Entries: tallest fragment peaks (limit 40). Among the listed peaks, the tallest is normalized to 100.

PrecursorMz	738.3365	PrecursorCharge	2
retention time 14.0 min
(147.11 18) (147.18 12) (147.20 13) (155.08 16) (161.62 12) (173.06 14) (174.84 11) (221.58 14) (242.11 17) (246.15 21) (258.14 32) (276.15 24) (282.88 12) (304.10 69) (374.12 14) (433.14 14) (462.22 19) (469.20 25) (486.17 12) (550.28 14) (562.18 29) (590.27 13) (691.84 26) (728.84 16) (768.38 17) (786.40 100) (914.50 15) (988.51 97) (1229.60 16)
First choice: MGDEEKPVGAGEEK - very strong, 99%
Modifications: none; Elemental formula: C60H98N16O25S; Mass error: -1.7 ppm; Intensity explained: 41%; Cleavages seen: 7 of 13; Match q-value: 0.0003; Species: Bos taurus; Neutral mass: 1474.658 Da; Order taken from the database: M1-E4, P7-V8, G9-A10, G11-E12
Matched peaks: y1 = 147.11 | y2-H2O = 258.14 | y2 = 276.15 | int(DEE) = 374.12 | b4 = 433.14 | y4 = 462.22 | b5 = 562.18 | y6 = 590.27 | y8-H2O = 768.38 | y8 = 786.40 | y9 = 914.50

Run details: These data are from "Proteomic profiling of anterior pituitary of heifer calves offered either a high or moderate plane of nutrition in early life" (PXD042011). This sample is of Bos taurus origin. Sample conditions: material: anterior pituitary; time: 21 weeks of age. Digestion of the proteins employed trypsin. Measured on Q Exactive HF (HCD).